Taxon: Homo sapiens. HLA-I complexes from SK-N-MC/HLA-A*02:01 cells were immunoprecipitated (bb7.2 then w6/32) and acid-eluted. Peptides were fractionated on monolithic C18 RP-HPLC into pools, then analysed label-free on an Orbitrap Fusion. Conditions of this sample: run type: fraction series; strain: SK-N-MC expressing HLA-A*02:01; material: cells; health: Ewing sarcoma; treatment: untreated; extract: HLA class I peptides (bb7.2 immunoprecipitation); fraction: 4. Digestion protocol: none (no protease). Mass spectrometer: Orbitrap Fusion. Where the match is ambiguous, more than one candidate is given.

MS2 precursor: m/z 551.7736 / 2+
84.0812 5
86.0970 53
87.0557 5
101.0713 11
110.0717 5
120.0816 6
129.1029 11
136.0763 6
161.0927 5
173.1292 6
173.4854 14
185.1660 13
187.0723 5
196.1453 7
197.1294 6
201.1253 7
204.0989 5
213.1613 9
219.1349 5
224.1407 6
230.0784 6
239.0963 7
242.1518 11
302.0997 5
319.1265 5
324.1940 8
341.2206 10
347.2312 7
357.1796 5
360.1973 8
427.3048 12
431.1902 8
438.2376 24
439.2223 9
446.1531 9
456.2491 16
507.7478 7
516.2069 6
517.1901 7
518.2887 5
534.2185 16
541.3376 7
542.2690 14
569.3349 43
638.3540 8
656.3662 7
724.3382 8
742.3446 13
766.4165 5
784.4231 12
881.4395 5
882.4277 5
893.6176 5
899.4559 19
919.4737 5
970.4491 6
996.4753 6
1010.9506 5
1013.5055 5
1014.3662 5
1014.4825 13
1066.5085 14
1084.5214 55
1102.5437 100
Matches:
- QLVDISQDNA: 99%
Mods: none
Elemental formula: C45H75N13O19
Calculated mass: 1101.5302 Da
Bond coverage: 8 of 9
Source protein: SH3 domain-binding glutamic acid-rich-like protein 3 (SH3BGRL3, Q9H299)
Location: 36-45
Residues whose order the peaks leave open: Q1-L2
Fragment ions: 86.0970 imm L/I, 87.0557 imm N, 101.0713 a1, 173.1292 int IS-CO, 185.1660 int LV-CO, 187.0723 y2-NH3, 201.1253 int IS, 204.0989 y2, 213.1613 int LV, 224.1407 b2-H2O, 230.0784 int DN, 242.1518 b2, 302.0997 y3-NH3, 319.1265 y3, 324.1940 b3-NH3, 341.2206 b3, 438.2376 b4-H2O, 439.2223 b4-NH3, 456.2491 b4, 516.2069 y5-H2O, 517.1901 y5-NH3, 534.2185 y5, 541.3376 a5, 569.3349 b5, 638.3540 b6-H2O, 656.3662 b6, 766.4165 b7-H2O, 784.4231 b7, 881.4395 b8-H2O, 882.4277 b8-NH3, 899.4559 b8, 996.4753 b9-NH3, 1013.5055 b9, 1102.5437 prec